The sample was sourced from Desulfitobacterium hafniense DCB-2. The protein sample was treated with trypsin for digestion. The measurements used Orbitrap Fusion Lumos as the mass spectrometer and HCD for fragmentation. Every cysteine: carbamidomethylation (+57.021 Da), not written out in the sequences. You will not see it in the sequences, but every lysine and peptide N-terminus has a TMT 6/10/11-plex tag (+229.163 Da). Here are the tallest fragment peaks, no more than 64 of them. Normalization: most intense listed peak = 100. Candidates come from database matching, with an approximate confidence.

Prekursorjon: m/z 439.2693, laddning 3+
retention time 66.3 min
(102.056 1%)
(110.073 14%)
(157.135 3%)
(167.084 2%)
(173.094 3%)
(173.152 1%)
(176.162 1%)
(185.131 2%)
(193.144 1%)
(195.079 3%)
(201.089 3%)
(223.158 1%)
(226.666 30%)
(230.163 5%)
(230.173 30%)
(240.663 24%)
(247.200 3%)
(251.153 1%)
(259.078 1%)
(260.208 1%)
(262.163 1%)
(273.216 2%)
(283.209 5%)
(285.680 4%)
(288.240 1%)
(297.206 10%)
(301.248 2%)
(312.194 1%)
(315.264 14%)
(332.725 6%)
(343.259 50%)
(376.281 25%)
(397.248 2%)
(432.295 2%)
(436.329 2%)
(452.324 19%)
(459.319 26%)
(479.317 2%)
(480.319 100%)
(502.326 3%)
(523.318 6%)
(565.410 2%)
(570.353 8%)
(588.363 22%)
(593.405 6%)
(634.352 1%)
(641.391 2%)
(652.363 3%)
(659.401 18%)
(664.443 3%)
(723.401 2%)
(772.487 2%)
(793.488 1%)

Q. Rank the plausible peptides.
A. LHLAEM(+15.99)K, 99%

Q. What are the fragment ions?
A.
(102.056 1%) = imm E
(110.073 14%) = imm H
(157.135 3%) = internal LA-28
(167.084 2%) = n/a
(173.094 3%) = internal AE-28
(173.152 1%) = n/a
(176.162 1%) = n/a
(185.131 2%) = internal LA
(193.144 1%) = n/a
(195.079 3%) = n/a
(201.089 3%) = internal AE
(223.158 1%) = internal HL-28
(226.666 30%) = n/a
(230.163 5%) = y2-64^2
(230.173 30%) = whole tag
(240.663 24%) = b2^2
(247.200 3%) = n/a
(251.153 1%) = internal HL
(259.078 1%) = n/a
(260.208 1%) = n/a
(262.163 1%) = y2^2
(273.216 2%) = n/a
(283.209 5%) = n/a
(285.680 4%) = n/a
(288.240 1%) = n/a
(297.206 10%) = b3^2
(301.248 2%) = n/a
(312.194 1%) = n/a
(315.264 14%) = a1
(332.725 6%) = b4^2
(343.259 50%) = b1
(376.281 25%) = y1
(397.248 2%) = b5^2
(432.295 2%) = n/a
(436.329 2%) = n/a
(452.324 19%) = a2
(459.319 26%) = y2-64
(479.317 2%) = n/a
(480.319 100%) = b2
(502.326 3%) = n/a
(523.318 6%) = y2
(565.410 2%) = a3
(570.353 8%) = n/a
(588.363 22%) = y3-64
(593.405 6%) = b3
(634.352 1%) = y3-18
(641.391 2%) = n/a
(652.363 3%) = y3
(659.401 18%) = y4-64
(664.443 3%) = b4
(723.401 2%) = y4
(772.487 2%) = y5-64
(793.488 1%) = b5